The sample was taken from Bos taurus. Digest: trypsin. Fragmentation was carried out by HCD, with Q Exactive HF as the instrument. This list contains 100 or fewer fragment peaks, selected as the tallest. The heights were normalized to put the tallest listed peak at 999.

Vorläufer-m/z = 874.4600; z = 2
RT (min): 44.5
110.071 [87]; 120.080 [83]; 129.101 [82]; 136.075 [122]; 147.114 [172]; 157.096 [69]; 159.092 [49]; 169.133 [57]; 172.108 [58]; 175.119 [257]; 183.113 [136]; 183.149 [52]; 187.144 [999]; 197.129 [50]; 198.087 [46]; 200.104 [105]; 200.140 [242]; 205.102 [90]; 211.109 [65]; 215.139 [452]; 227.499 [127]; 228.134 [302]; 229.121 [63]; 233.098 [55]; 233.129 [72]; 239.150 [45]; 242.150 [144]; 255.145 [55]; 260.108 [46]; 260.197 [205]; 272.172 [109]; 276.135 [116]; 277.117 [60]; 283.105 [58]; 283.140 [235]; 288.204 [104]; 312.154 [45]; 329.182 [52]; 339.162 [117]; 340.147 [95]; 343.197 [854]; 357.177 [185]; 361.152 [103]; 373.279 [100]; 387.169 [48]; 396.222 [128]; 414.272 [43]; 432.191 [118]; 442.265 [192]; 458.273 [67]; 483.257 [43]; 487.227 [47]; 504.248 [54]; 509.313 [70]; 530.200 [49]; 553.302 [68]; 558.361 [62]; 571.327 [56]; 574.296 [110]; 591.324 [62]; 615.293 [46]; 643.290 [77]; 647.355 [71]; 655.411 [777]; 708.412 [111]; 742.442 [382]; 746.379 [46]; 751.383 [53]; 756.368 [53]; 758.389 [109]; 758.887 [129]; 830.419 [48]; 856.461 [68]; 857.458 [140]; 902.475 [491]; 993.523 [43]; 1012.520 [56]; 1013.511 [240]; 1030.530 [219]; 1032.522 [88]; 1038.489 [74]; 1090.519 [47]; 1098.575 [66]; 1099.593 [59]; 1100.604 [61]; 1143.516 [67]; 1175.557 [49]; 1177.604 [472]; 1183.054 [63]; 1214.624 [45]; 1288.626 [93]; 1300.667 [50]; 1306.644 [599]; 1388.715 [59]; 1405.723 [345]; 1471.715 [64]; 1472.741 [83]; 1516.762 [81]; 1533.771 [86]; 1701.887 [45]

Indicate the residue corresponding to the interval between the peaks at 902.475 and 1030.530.
Taking the difference yields 128.055, in agreement with glutamine (Q), residue mass 128.059.

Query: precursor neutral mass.
1746.905 Da, obtained as 2 × (m/z − 1.00728).

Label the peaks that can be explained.
y1 +K = 147.11 | y2 +L = 260.20 | y3 +I = 373.28 | y5 +GQ = 558.36 | y6 +P = 655.41 | y7 +S = 742.44 | y8 +C(+57.02) = 902.48 | y9 +Q = 1030.53 | y10 +F = 1177.60 | y11 +E = 1306.64 | y12 +V = 1405.72 | y13 +Q = 1533.77 | b2 +TI = 215.14 | b3 +Q = 343.20 | b4 +V = 442.27 | y1-H2O = 129.10 | y9-H2O = 1012.52 | y9-NH3 = 1013.51 | y11-H2O = 1288.63 | y13-NH3 = 1516.76 | y13-H2O++ = 758.39 | b2-H2O = 197.13 | b5-H2O = 553.30 | a2 = 187.14 | a4 = 414.27 | QV-CO internal = 200.14 | QV internal = 228.13 | IQ internal = 242.15 | FQ internal = 276.14 | EF internal = 277.12 | PGQ internal = 283.14 | QVE internal = 357.18 | PGQI internal = 396.22 | QVEF internal = 504.25 | immonium F = 120.08 | y13-H2O++ 13C = 758.89

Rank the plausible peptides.
  TIQVEFQC(+57.02)SPGQILK, 99%

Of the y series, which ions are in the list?
y1, y2, y3, y5, y6, y7, y8, y9, y10, y11, y12 and y13.

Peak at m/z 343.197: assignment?
The m/z 343.197 peak is b3, meaning the first 3 residues (TIQ), charge 1+.

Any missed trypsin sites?
Missed cleavages: none.

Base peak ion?
m/z 187.144 is due to a2, that is, the first 2 residues (TI), charge 1+, minus CO.